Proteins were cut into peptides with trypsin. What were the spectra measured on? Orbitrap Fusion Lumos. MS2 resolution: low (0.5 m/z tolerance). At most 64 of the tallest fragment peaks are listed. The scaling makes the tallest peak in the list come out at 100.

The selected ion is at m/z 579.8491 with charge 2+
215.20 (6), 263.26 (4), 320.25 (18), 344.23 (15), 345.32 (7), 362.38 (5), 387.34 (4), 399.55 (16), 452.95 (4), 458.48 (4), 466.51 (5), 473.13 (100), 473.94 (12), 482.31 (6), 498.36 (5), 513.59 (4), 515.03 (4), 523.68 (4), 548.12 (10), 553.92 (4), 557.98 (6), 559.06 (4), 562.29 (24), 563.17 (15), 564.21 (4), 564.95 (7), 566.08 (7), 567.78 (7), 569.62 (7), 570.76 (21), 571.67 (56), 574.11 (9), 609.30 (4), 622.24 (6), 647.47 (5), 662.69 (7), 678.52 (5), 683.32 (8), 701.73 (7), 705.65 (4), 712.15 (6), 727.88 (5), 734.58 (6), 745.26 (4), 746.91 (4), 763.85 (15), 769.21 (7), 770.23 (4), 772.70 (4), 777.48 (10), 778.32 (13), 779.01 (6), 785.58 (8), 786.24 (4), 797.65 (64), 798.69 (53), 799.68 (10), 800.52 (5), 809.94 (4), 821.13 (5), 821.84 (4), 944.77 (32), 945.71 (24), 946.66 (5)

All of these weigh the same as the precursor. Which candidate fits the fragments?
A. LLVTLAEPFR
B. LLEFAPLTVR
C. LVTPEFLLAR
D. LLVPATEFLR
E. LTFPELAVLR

Pick E, LTFPELAVLR.

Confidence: 98%
Assigned peaks: b2 (215.20), b3-H2O (344.23), b3 (362.38), y3 (387.34), y7(2+) (399.55), y4 (458.48), y8(2+) (473.13), y5 (571.67), b6 (701.73), b7 (772.70), y7 (797.65), y8 (944.77), y8 isotope (945.71)